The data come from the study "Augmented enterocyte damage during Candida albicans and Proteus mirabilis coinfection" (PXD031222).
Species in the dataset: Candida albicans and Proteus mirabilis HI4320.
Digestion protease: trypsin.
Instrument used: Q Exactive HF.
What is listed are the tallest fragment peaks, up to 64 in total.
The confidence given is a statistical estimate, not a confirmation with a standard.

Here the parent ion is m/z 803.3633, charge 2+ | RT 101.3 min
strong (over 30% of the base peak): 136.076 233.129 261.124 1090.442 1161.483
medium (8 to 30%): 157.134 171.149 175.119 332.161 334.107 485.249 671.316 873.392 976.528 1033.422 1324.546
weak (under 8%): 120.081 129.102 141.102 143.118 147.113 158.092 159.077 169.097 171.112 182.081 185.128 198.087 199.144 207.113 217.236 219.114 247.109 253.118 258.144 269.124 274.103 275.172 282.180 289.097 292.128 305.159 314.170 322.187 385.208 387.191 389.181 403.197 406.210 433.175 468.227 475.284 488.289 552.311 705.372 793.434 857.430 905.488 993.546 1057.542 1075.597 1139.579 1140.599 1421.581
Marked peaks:
| m/z | ion |
|---|---|
| 120.081 | Imm-F |
| 136.076 | Imm-Y |
| 141.102 | AP-28 internal |
| 157.134 | a2 |
| 158.092 | y1-17 |
| 169.097 | AP internal |
| 175.119 | y1 |
| 185.128 | b2 |
| 233.129 | PY-28 internal |
| 261.124 | PY internal |
| 282.180 | b3 |
| 289.097 | AGC[Carbamidomethyl] internal |
| 292.128 | YAG internal |
| 305.159 | y2-17 |
| 322.187 | y2 |
| 332.161 | APY internal |
| 389.181 | PYAG internal |
| 403.197 | APYA internal |
| 468.227 | y3-17 |
| 485.249 | y3 |
| 671.316 | y5 |
| 873.392 | y7 |
| 1033.422 | y8 |
| 1090.442 | y9 |
| 1161.483 | y10 |
| 1324.546 | y11 |
Potential peptides:
1. LAPYAGC[Carbamidomethyl]AMGEYFR - secure, 99%
Modifications: carbamidomethylation on C7
Calculated monoisotopic mass: 1604.7116 Da
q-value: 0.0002
Source protein: ATP synthase subunit alpha (atpA, B4F0E5)
Protein's organism: Proteus mirabilis
Termini: one end was not made by the enzyme